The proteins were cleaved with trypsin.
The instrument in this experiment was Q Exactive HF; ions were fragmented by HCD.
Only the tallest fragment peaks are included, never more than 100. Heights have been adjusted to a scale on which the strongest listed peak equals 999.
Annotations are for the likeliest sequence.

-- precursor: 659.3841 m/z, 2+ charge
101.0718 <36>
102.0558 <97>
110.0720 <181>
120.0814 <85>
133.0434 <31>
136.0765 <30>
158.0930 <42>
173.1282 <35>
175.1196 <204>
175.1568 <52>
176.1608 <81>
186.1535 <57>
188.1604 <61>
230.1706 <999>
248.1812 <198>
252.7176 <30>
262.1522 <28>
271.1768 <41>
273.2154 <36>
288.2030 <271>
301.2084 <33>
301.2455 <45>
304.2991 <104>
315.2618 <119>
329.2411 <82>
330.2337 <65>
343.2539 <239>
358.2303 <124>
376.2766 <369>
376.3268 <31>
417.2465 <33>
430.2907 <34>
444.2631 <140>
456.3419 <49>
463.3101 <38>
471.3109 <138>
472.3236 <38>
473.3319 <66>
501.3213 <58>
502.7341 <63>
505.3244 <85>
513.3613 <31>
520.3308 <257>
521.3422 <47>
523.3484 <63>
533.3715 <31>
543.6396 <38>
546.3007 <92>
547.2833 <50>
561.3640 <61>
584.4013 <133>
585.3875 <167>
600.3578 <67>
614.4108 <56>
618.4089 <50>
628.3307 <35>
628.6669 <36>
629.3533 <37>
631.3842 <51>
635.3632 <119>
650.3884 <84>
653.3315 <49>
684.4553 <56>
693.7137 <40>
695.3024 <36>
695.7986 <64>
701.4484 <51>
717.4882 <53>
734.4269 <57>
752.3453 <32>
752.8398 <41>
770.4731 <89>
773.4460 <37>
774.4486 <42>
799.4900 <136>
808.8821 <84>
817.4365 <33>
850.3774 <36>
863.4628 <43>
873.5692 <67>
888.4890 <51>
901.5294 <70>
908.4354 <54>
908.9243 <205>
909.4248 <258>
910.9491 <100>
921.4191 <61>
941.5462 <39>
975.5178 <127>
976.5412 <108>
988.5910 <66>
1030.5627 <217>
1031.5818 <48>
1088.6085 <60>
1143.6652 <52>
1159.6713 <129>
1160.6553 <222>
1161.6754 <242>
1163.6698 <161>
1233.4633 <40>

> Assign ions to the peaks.
175.1196: y1 +R; 288.2030: y2 +L; 417.2465: y3 +E; 817.4365: y7; 888.4890: y8 +A; 975.5178: y9 +S; 343.2539: b1 +[+229.1629]-L; 430.2907: b2 +S; 501.3213: b3 +A; 614.4108: b4 +L; 901.5294: b7 +GTE; 1030.5627: b8 +E; 1143.6652: b9 +L; 158.0930: y1-NH3; 271.1768: y2-NH3; 315.2618: a1; 473.3319: a3; 650.3884: p-H2O²⁺; 102.0558: immonium E; 230.1706: cleaved tag

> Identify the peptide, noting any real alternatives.
[+229.1629]-LSALGTEELR
Confidence: confident
Next best: none

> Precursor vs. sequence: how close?
Calc. m/z 659.3824, error +2.6 ppm.

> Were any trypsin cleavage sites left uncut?
Zero.

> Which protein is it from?
Cilia- and flagella-associated protein 36 (Cfap36, Q4V8E4), residues 262 to 271.

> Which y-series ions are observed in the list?
y1, y2, y3, y7, y8 and y9.